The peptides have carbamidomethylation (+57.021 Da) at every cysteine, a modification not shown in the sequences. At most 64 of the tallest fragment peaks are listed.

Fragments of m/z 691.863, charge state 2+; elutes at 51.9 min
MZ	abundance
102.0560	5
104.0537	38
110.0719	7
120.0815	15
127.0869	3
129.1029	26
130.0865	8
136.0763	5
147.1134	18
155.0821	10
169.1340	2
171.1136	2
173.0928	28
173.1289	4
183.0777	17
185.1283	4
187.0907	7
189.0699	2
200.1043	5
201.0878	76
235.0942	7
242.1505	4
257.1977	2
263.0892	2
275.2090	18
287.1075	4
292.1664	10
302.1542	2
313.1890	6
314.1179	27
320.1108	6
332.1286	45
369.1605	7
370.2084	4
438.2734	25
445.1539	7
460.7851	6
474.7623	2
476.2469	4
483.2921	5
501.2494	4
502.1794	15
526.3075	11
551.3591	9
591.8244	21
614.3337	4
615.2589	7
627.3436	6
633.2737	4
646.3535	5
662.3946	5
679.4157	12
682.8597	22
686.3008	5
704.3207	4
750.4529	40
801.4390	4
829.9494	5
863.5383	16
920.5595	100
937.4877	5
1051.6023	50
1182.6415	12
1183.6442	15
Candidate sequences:
1) EAMMGLAQIYKK | 0.50
2) EAMMGLAQLYKK | 0.50
The I/L forms fit the peaks equally well.
Observed mass: 1381.711 Da
Explained peaks (best match): 102.0560 (a1), 104.0537 (M immonium), 129.1029 (y1-H2O), 130.0865 (y1-NH3), 136.0763 (Y immonium), 147.1134 (y1), 171.1136 (GL internal), 173.0928 (a2), 183.0777 (b2-H2O), 185.1283 (LA internal), 189.0699 (MG internal), 200.1043 (AQ internal), 201.0878 (b2), 235.0942 (MM-CO internal), 242.1505 (QI internal), 257.1977 (y2-H2O), 263.0892 (MM internal), 275.2090 (y2), 292.1664 (YK internal), 302.1542 (MGL internal), 313.1890 (LAQ internal), 314.1179 (b3-H2O), 320.1108 (MMG internal), 332.1286 (b3), 370.2084 (GLAQ internal), 438.2734 (y3), 460.7851 (y8 2+), 502.1794 (b5-H2O), 526.3075 (y9 2+), 551.3591 (y4), 591.8244 (y10 2+), 627.3436 (y11 2+), 633.2737 (b6), 662.3946 (y5-NH3), 679.4157 (y5), 682.8597 (parent-H2O 2+), 686.3008 (b7-H2O), 750.4529 (y6), 863.5383 (y7), 920.5595 (y8), 1051.6023 (y9), 1182.6415 (y10), 1183.6442 (y10 M+1)

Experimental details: The sample analysed here came from Homo sapiens. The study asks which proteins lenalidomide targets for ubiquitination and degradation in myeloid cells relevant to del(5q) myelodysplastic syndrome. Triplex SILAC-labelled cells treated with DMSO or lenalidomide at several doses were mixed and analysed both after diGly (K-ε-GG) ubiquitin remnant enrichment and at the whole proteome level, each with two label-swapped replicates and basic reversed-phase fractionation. Sample conditions: extract: whole proteome; method: triplex SILAC (light/medium/heavy), basic reversed-phase fractionation, Q Exactive; silac mix: light DMSO, medium lenalidomide 1 uM, heavy lenalidomide 10 uM; fraction: 13. Proteolysis was carried out with trypsin. These are HCD spectra.